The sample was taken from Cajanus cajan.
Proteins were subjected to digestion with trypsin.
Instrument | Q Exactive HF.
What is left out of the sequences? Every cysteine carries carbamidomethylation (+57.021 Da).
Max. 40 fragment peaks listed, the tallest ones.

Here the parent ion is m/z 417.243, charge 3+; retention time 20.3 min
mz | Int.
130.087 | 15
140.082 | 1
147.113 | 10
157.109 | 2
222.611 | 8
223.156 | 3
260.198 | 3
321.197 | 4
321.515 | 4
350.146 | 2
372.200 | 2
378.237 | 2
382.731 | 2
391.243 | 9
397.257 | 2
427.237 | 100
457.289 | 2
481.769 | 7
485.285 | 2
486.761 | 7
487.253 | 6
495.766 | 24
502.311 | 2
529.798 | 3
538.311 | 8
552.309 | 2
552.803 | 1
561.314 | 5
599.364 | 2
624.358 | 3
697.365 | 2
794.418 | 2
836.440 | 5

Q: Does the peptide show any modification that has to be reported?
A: No modification to report.

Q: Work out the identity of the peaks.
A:
  147.113 y1+
  260.198 y2+
  397.257 y3+
  372.200 b3+
  485.285 b4+
  321.197 b5++
  427.237 b7++
  495.766 b8++
  552.309 b9++
  130.087 y1-NH3+
  538.311 y9-H2O++
  624.358 b5-NH3+
  836.440 b7-NH3+
  486.761 b8-H2O++
  487.253 b8-NH3++
  457.289 a4+
  350.146 internal PDH

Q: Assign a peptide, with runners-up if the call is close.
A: RQSLRPDHIK
Conf.: secure, 99%